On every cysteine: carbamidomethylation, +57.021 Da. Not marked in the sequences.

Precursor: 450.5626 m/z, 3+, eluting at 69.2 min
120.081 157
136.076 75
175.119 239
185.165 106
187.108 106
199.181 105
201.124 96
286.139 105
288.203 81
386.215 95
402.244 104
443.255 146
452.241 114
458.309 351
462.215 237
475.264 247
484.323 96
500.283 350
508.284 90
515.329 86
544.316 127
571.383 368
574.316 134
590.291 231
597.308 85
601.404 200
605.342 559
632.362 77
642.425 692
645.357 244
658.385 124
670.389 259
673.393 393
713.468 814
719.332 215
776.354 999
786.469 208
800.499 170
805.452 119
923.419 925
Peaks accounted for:
y7: 776.35
y8: 923.42
y4: 475.26
y1: 175.12
y8++: 462.22
y5: 590.29
y6: 719.33
F immonium: 120.08
a2: 185.17
Plausible peptides:
* LVDVFGEDGKDR 99%
Theoretical neutral mass: 1348.6623 Da | Matched intensity: 34% | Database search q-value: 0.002 | From protein: Glucosephosphate-mutase GPM2 (BN1205_009980, B9PVD0) | Position in protein: 87-98 | Measured neutral mass: 1348.666 Da

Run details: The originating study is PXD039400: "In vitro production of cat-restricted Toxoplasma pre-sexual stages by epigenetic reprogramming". Species listed for the study: Homo sapiens and Toxoplasma gondii RH. Protease: trypsin. The peptides were measured on Q Exactive HF.